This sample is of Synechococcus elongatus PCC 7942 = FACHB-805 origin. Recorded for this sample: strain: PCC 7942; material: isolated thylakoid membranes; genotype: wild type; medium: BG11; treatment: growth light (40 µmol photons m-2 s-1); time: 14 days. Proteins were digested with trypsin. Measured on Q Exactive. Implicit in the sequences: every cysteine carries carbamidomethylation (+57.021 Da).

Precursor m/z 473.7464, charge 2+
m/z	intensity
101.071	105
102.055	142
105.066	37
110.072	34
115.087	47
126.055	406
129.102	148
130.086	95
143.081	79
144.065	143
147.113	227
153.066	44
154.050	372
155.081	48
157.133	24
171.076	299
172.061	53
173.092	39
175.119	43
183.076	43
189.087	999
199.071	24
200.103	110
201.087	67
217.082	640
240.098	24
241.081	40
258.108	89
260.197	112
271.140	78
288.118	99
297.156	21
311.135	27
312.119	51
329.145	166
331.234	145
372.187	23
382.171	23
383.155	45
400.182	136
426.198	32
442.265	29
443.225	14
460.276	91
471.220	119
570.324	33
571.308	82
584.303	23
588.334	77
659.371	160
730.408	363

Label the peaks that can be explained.
147.113 y1 +K | 260.197 y2 +L | 331.234 y3 +A | 460.276 y4 +E | 588.334 y5 +Q | 659.371 y6 +A | 730.408 y7 +A | 217.082 b2 +SE | 288.118 b3 +A | 129.102 y1-H2O | 130.086 y1-NH3 | 442.265 y4-H2O | 570.324 y5-H2O | 571.308 y5-NH3 | 199.071 b2-H2O | 189.087 a2 | 115.087 int. AA-CO | 143.081 int. AA | 173.092 int. EA-CO | 183.076 int. EA-H2O | 200.103 int. AQ | 201.087 int. EA | 240.098 int. QE-H2O | 258.108 int. QE | 271.140 int. AAQ | 311.135 int. AQE-H2O | 329.145 int. AQE | 400.182 int. EAAQ | 101.071 Imm-Q | 102.055 Imm-E

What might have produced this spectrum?
SEAAQEALK
Estimated probability: 0.99

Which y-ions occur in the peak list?
y1, y2, y3, y4, y5, y6 and y7.

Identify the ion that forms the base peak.
That peak, m/z 189.087, is a2: the first 2 residues (SE), charge 1+, minus CO.